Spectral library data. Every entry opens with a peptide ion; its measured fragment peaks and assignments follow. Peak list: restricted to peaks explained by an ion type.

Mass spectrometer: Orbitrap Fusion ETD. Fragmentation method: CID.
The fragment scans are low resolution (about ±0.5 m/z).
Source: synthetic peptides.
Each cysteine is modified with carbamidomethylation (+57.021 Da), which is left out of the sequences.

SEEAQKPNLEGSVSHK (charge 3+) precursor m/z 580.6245
189.13/58 a2, 217.14/125 b2, 508.70/121 y14^3, 534.44/96 y10^2, 545.34/76 b5, 574.82/137 parent-H2O^3, 598.62/186 y11^2, 614.31/100 y6, 615.26/51 y6 13C, 662.26/88 y12^2
698.06/401 y13^2, 743.36/62 y7, 762.60/999 y14^2
Probability correct: 0.99

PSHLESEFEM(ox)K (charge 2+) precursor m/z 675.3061
435.29/99 b4, 546.20/113 b5-H2O, 564.30/173 b5, 570.28/107 y4, 583.45/595 y9^2, 666.07/999 parent-H2O^2, 786.40/187 y6, 915.42/262 y7, 916.44/95 y7 13C, 927.33/98 b8
1028.43/200 y8, 1056.45/128 b9
Probability correct: 0.98